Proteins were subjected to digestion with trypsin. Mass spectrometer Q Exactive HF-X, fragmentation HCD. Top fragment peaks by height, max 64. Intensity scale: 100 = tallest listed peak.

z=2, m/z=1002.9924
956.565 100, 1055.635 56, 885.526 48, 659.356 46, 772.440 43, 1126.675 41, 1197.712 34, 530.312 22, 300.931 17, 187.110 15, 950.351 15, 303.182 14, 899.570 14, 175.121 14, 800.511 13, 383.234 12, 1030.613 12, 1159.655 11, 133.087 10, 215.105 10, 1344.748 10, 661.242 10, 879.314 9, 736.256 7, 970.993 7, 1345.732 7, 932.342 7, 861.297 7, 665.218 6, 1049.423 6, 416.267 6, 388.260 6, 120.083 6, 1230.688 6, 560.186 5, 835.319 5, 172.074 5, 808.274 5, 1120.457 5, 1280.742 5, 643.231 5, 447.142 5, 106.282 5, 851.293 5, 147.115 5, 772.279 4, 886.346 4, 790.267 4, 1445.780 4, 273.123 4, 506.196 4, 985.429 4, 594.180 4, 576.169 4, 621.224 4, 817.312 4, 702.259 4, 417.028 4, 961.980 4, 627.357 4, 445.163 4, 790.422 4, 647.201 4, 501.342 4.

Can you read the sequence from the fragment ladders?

Since the precursor at m/z 1002.9924 has charge 2+, its neutral mass is 2003.970 Da.

The y ions, taken from the C-terminus, build up from water plus a proton (19.018):
y1 175.121: +156.103 = R
y2 303.182: +128.061 = Q
y3 416.267: +113.085 = L/I
y4 530.312: +114.045 = N
y5 659.356: +129.044 = E
y6 772.440: +113.084 = L/I
y7 885.526: +113.086 = L/I
y8 956.565: +71.039 = A
y9 1055.635: +99.070 = V
y10 1126.675: +71.040 = A
y11 1197.712: +71.037 = A
y12 1344.748: +147.036 = M(+15.99)
Beyond the last y ion, up to the whole peptide (MH+): 660.23 = residues left unassigned

The b series is read from the N-terminus and starts from a proton (1.007):
b2 215.105: +214.098 = tentatively D + V, order unknown
b4 445.163: +230.058 = possibly D + D
b5 560.186: +115.023 = D
b6 661.242: +101.056 = T
b7 808.274: +147.032 = M(+15.99)
b8 879.314: +71.040 = A
b9 950.351: +71.037 = A
b10 1049.423: +99.072 = V
b11 1120.457: +71.034 = A

Reading, N- to C-terminus: (214.098 Da)(230.058 Da)DTM(ox)AAVALLENLQR (unresolved stretches are given as masses). L is written for L/I.

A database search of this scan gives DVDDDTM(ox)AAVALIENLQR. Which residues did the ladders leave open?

Gap 214.098 -> DV (214.095)
Gap 230.058 -> DD (230.054)
The peptide's calculated mass is 2003.947 Da.

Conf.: 99%
Fragment assignments:
* 175.121 = y1+
* 187.110 = a2+
* 215.105 = b2+
* 303.182 = y2+
* 416.267 = y3+
* 445.163 = b4+
* 447.142 = int DDDT
* 530.312 = y4+
* 560.186 = b5+
* 643.231 = b6-H2O+
* 659.356 = y5+
* 661.242 = b6+
* 772.440 = y6+
* 790.267 = b7-H2O+
* 808.274 = b7+
* 861.297 = b8-H2O+
* 879.314 = b8+
* 885.526 = y7+
* 932.342 = b9-H2O+
* 950.351 = b9+
* 956.565 = y8+
* 970.993 = parent-CH4SO++
* 985.429 = b10-CH4SO+
* 1049.423 = b10+
* 1055.635 = y9+
* 1120.457 = b11+
* 1126.675 = y10+
* 1197.712 = y11+
* 1280.742 = y12-CH4SO+
* 1344.748 = y12+